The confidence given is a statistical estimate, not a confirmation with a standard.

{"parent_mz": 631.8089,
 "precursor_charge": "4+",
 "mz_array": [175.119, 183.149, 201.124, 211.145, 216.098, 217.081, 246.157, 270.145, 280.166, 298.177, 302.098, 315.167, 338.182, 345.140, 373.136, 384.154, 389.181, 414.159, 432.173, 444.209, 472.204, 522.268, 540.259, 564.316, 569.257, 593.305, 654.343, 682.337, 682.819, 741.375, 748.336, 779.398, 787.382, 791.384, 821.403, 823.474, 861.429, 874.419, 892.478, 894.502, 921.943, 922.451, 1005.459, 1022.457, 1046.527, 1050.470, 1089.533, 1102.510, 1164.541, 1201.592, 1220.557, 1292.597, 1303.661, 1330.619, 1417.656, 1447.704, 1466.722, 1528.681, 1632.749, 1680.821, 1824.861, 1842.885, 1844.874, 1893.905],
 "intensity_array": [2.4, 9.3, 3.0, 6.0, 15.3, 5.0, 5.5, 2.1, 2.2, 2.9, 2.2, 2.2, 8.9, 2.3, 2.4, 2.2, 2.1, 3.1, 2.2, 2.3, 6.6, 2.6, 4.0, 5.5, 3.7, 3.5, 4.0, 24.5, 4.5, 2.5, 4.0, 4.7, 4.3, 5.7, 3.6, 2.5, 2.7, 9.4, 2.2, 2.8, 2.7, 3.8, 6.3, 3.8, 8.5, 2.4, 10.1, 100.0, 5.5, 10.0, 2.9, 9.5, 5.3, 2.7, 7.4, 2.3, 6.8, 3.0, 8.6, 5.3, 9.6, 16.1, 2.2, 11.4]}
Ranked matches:
1. VAN(deam)GEPLPLSQSEVPMSGHAFEAR (90%)
Modifications: deamidation on N3 | Calculated monoisotopic mass: 2523.2064 Da | Share of listed intensity explained: 69% | Bonds covered: 16 of 23 | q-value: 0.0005 | Observed mass: 2523.206 Da | Residues the ladder does not order: V1-E5, S10-Q11, G18-H19, F21-E22
Annotated peaks:
  175.119 y1
  183.149 PL-CO internal
  201.124 LS internal
  211.145 PL internal
  216.098 SQ internal
  217.081 SE internal
  246.157 y2
  280.166 PLS-H2O internal
  298.177 PLS internal
  302.098 N(deam)GE internal
  345.140 QSE internal
  373.136 AN(deam)GE internal
  432.173 SQSE internal
  444.209 y12+++
  472.204 b5
  522.268 y4
  569.257 b6
  593.305 y5
  654.343 a7
  682.337 b7
  779.398 b8
  787.382 y7
  874.419 y8
  892.478 b9
  921.943 y17++
  922.451 y17++ M+1
  1005.459 y9
  1102.510 y10
  1201.592 y11
  1330.619 y12
  1417.656 y13
  1528.681 y14-NH3
  1632.749 y15
  1824.861 y17-H2O
  1842.885 y17

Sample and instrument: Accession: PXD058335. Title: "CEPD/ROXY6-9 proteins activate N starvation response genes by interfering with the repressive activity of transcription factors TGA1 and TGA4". Species sampled: Arabidopsis thaliana. Experimental condition: strain: Col-0; material: root; treatment: biotin 150 µM, 1 h; extract: streptavidin pull-down of biotinylated proteins. Cleaved with trypsin. Run on Q Exactive HF. Processing: isotope clusters collapsed and converted to charge 1; other peaks left as measured.